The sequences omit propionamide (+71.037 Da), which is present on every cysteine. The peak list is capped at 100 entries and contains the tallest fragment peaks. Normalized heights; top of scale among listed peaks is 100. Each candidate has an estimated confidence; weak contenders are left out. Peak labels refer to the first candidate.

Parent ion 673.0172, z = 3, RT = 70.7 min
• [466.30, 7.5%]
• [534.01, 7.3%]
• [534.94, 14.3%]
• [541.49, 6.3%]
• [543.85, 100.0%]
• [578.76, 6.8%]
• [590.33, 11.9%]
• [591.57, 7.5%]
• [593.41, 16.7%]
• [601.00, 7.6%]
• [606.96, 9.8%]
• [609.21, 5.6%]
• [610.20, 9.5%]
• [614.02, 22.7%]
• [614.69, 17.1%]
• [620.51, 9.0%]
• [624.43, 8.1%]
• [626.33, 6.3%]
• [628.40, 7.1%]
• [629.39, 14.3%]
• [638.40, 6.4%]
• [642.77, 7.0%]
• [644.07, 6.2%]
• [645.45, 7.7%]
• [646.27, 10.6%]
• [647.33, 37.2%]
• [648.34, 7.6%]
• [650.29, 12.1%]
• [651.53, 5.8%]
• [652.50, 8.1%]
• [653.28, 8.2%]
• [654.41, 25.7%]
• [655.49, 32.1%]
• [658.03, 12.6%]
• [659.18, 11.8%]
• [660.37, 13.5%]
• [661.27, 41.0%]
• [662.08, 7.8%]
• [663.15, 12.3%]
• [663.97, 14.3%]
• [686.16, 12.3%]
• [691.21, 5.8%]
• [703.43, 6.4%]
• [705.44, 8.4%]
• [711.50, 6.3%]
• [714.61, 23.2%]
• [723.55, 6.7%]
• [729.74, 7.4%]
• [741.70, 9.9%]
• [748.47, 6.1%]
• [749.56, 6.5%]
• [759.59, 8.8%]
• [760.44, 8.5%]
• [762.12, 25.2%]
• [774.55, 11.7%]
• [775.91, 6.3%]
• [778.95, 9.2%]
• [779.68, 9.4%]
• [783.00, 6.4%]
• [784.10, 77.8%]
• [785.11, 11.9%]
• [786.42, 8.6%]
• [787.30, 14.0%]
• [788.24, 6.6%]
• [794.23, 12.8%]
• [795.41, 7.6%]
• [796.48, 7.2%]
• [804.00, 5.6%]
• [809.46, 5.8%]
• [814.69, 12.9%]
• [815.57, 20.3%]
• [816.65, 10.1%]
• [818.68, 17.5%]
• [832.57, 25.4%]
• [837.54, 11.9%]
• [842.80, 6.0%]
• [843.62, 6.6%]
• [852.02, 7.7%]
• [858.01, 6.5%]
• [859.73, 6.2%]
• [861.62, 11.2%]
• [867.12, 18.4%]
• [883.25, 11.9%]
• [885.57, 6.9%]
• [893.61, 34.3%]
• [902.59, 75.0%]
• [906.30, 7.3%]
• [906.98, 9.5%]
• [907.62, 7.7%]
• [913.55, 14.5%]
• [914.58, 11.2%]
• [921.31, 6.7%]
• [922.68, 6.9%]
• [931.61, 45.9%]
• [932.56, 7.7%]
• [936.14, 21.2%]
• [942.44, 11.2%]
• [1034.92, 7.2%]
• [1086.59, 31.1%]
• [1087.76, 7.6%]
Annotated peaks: y9++ 543.85; y4 or b6 590.33; y10++ 593.41; b12++ or y5-H2O 629.39; y5 647.33; y5 isotope 648.34; y11++ 658.03; b13++ 686.16; b7 703.43; y12++ or b14++ 714.61; b8 832.57; y7 861.62; y15++ 867.12; y16++ 902.59; b9 931.61; b9 isotope 932.56; b17++ 936.14; y9 1086.59; y9 isotope 1087.76
Candidates, best first:
* NVATGFLEVPQTIGQEWK 0.99
Precursor error: -0.9 ppm | Cleavages seen: 8 of 17 | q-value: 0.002 | Neutral mass: 2016.030 Da | Peptide ends: one end was not made by the enzyme

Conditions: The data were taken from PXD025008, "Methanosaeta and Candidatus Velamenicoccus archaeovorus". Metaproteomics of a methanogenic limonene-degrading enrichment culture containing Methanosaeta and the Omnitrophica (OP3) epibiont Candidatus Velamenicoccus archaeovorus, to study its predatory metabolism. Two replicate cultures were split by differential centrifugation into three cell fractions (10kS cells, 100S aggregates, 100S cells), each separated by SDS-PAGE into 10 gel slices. Experimental condition: run type: fraction series; organism: Methanosaeta and Candidatus Velamenicoccus archaeovorus (enrichment culture); material: cells; medium: methanogenic medium with limonene as carbon source; fraction: gel slice 10. For digestion, trypsin was used. Measured on LTQ Orbitrap Velos (CID). Fragment masses are of low resolution, good to about 0.5 m/z.